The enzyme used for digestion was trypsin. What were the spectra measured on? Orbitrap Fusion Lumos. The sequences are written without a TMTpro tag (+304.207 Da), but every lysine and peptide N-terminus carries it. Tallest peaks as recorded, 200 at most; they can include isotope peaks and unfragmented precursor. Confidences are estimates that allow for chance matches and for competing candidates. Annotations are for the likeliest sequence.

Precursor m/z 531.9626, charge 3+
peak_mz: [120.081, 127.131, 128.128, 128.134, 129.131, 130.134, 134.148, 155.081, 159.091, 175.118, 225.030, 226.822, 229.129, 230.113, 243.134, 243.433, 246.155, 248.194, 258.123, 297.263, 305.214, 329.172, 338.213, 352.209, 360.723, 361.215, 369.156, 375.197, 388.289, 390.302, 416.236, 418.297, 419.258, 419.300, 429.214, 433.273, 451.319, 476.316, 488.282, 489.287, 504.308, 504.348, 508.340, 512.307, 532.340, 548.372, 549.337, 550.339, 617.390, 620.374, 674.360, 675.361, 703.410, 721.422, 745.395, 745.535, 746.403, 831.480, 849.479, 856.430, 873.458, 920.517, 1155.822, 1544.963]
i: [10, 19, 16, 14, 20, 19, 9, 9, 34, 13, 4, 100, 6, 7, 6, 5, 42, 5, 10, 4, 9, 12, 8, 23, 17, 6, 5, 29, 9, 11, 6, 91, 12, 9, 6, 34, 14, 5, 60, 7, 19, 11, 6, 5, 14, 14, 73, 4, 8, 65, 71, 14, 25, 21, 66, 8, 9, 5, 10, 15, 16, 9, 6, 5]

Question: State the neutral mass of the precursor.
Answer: 1592.866 Da, which is the difference m/z − 1.00728 multiplied by 3.

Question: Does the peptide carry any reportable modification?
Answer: Nope.

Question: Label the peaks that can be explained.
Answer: y(1)+ at 175.118, y(2)+ at 246.155, y(3)+ at 375.197, y(4)+ at 488.282, y(5)+ at 674.360, y(6)+ at 745.395, y(7)+ at 873.458, b(1)+ at 418.297, b(2)+ at 549.337, b(3)+ at 620.374, b(4)+ at 721.422, b(5)+ at 849.479, b(6)+ at 920.517, y(2)-NH3+ at 229.129, y(5)-NH3++ at 329.172, y(7)-NH3+ at 856.430, b(4)-H2O+ at 703.410, a(1)+ at 390.302, int(TQ) at 230.113, int(LE) at 243.134, int(AW) at 258.123, int(WLE) at 429.214, Imm-W at 159.091, intact tag at 305.214, reporter ion at 127.131, reporter ion at 128.128, reporter ion at 128.134, reporter ion at 129.131, reporter ion at 130.134, reporter ion at 134.148, b(1)+ M+1 at 419.300, y(4)+ M+1 at 489.287, b(2)+ M+1 at 550.339, y(5)+ M+1 at 675.361, y(6)+ M+1 at 746.403

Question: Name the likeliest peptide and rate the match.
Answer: {"LMATQAWLEAR": "firm, 99%"}

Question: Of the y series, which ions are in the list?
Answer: y1, y2, y3, y4, y5, y6 and y7.

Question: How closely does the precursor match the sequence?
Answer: The theoretical m/z is 531.9629, which gives an error of -0.6 ppm.

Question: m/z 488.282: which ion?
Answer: Peak m/z 488.282 -> y(4)+: the last 4 residues (LEAR), charge 1+.